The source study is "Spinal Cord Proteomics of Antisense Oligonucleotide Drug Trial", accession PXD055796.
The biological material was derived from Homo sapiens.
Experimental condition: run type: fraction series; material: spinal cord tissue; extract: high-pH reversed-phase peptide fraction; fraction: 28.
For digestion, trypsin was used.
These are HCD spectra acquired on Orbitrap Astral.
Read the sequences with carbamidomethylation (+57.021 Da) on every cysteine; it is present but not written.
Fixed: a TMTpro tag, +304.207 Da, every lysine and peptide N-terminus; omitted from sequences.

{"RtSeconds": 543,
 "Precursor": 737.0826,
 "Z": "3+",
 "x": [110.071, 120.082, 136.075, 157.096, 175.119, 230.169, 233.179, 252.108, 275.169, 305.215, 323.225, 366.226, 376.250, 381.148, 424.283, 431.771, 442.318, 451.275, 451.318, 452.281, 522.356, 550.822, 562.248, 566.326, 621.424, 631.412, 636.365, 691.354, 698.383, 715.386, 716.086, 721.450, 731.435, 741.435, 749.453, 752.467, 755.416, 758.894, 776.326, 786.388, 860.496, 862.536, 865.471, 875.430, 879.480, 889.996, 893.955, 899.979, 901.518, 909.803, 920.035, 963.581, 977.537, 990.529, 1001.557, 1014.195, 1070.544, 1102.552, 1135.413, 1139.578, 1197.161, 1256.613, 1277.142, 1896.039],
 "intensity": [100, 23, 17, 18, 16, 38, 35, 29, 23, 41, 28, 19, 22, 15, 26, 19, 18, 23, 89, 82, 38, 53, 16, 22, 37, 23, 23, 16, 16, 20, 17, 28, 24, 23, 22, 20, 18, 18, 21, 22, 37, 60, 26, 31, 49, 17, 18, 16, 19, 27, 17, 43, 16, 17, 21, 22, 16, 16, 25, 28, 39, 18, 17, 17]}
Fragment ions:
- 451.318: y1 +K
- 522.356: y2 +A
- 621.424: y3 +V
- 752.467: y4 +M
- 879.480: y13²⁺
- 452.281: b1 +F
- 636.365: b3 +PS
- 749.453: b4 +L
- 862.536: b5 +L
- 963.581: b6 +T
- 550.822: b7²⁺ +H
- 977.537: y6-H2O
- 731.435: b4-H2O
- 786.388: b11-NH3²⁺
- 424.283: a1
- 721.450: a4
- 252.108: HN internal
- 381.148: HNE internal
- 110.071: imm. H
- 120.082: imm. F
- 305.215: whole tag
Rank 1: FPSLLTHNENMVAK
Probability correct: 99%
Mods: only the fixed ones; Elemental formula: C87[13C]14H163N21[15N]4O27S; Monoisotopic mass: 2208.2222 Da; Matched intensity: 47%; Backbone bonds with an ion: 10 of 13; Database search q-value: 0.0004; Taxon: Homo sapiens; Neutral mass: 2208.226 Da